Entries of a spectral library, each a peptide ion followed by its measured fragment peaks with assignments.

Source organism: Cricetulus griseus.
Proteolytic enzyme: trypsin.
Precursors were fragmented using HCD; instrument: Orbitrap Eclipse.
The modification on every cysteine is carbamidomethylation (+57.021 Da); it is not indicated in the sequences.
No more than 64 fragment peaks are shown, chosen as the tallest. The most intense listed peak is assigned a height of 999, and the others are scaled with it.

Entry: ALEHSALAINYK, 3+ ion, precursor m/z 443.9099
142.1230 18
143.1179 37
147.1131 60 y1
157.1331 216 a2
169.1341 17
175.1189 22
185.1277 88 b2
185.1636 16
187.1108 157
187.1437 999
215.1017 82
215.1382 142
217.1348 18
226.1189 37 b4++
228.1353 35
229.6395 39
234.1443 40
260.1960 30
261.1549 25
267.1082 21
272.1609 23
280.1649 21
282.1792 19
307.6967 20
310.1748 26 y2
311.2066 24
327.6977 18
328.1872 18
333.2144 49
339.2025 21
341.2161 22
351.2248 17
360.2202 18
361.2232 24
381.2559 16
410.2762 47
414.5347 23
424.2180 38 y3
434.2648 20
434.7678 30
438.2691 69
458.2715 139
473.3091 16
474.3094 29
537.2956 21 y4
556.8420 24
557.3384 28
559.3220 85
564.2948 26 y10-H2O++
573.2971 17 y10++
602.3704 31
608.3393 48 y5
609.3095 28 b6
614.3862 74
642.3578 26
654.4005 24
671.4063 536
672.5467 31
700.4308 31
701.4451 90
784.4790 16
793.4318 20 b8
879.4979 25 y8
1015.6196 22
Certainty: very strong

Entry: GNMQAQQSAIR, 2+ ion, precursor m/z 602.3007
127.0498 66
129.1022 210
130.0860 51
136.0754 36
147.1128 96
149.0741 50
155.0448 65 b2-NH3
155.0925 32
172.0714 359 b2
175.1192 199 y1
200.1029 54 QA internal
210.0866 91
249.0974 35
258.0904 77
260.1054 172 MQ internal
266.1229 90
272.1687 31
275.1171 39 a3
286.0847 106 b3-NH3
288.2025 86 y2
303.1114 170 b3
320.1387 59
328.1586 29 QAQ internal
359.2397 68 y3
366.1402 34
374.1452 59
392.1585 32
413.1596 43 b4-H2O
414.1425 76 b4-NH3
440.1630 41
442.2399 83 y8-H2O++
446.2739 197 y4
485.1828 70 b5-NH3
499.2465 34
509.7485 42
512.2375 36
516.7653 73 y9++
538.2814 39
552.7662 82
557.3099 32
562.2637 31
570.2853 224
574.3310 316 y5
584.3026 51
584.7695 73
585.2817 98
593.2806 168
593.7822 181 parent-NH3++
676.3574 35
683.3820 109
685.3619 73 y6-NH3
702.3882 451 y6
749.3391 31
756.3975 81 y7-NH3
773.4252 999 y7
874.4400 81
884.4583 123 y8-NH3
901.4830 430 y8
929.5044 34
938.4433 57
960.5078 35
1032.5316 125 y9
1033.5178 54
1075.5205 61
Certainty: strong

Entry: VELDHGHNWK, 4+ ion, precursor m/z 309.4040
129.1020 999 y1-H2O
129.1136 63
130.0656 125
130.0860 306 y1-NH3
136.0751 240
141.1021 110
147.1127 356 y1
155.0103 96
159.0917 254 imm(W)
159.1126 955
159.1289 69
169.0972 112
170.0596 111
173.1279 109
175.1189 93
186.1242 136
187.1065 278
195.0884 77
197.1285 330
199.1809 85
201.1230 470 a2
215.1031 107
215.1388 113
225.0976 77
244.6369 65
257.1608 85
258.1449 188
273.1341 74
275.1717 87
290.8900 110
291.0297 66
314.1844 170
321.1618 134 y5++
322.1504 269
332.2271 230
333.1894 77 y2
336.1594 86
341.1969 135
356.7151 103
367.5049 151
373.1770 670
379.5392 139
389.6885 240 y6++
390.1952 116
390.7014 145
393.1697 104
430.2074 67 y3-NH3
431.7274 110
438.1957 69 y7-H2O++
447.2026 248 y7++
449.2164 80
454.7505 142
477.2122 82
489.2639 67
495.2179 115 ELDH internal
506.2350 107
511.2857 111
530.3121 129
624.3005 81
625.3043 201
626.3104 278
627.3239 116
634.3278 70
641.3126 117 y5
Certainty: very strong

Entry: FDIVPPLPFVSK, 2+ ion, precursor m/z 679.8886
143.1177 43
171.1487 28
173.1283 92
175.1195 33
185.1652 63
187.1442 74
201.1235 82 DI-CO internal
211.1446 43 PL internal
215.1397 50
219.1124 24
228.1336 97
229.1181 42 DI internal
235.1086 45 a2
243.1358 28
247.0695 27
251.1509 40
261.0881 30
263.1019 227 b2
275.6176 24
292.1283 28
304.1592 25
315.1662 33
328.1876 41 DIV internal
348.1921 38 a3
362.1715 34
376.1864 378 b3
391.3358 22
394.2405 34 y7++
442.7649 202 y8++
446.8562 25
447.2601 53
449.2289 28
459.2022 43
498.2665 49
564.2394 29
577.3384 176 y5
626.2839 28
651.3864 56 PPLPFV internal
689.4017 28
690.4114 31 y6
756.4274 61
787.4716 121 y7
788.4623 33
866.5171 27 y8-H2O
884.5233 999 y8
961.4407 34
983.5974 47 y9
Certainty: very strong